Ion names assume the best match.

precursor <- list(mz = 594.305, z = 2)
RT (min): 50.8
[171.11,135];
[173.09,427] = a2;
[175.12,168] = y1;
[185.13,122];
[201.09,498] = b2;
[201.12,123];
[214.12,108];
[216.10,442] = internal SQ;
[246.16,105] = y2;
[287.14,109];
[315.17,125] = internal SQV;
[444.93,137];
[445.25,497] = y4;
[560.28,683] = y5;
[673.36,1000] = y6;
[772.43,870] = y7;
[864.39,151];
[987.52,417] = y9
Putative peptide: AESQVLDAQAR
Certainty: 0.99
Share of listed intensity explained: 86%
Cleavages seen: 7 of 10
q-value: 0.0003
Precursor neutral mass: 1186.595 Da

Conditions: Field populations of the nitrogen-fixing cyanobacterium Trichodesmium were sampled over a diel cycle in the subtropical Atlantic to follow day-night oscillations of the proteome. Colonies were collected in biological triplicate at several time points, and the study asks how photosynthesis and nitrogen fixation can occur together during the day. The sample: organism: Trichodesmium; material: colonies of mixed morphology; setting: open ocean surface, subtropical Atlantic; extract: SDS protein extract, tryptic digest. The enzyme used for digestion was trypsin. Run on Q Exactive HF.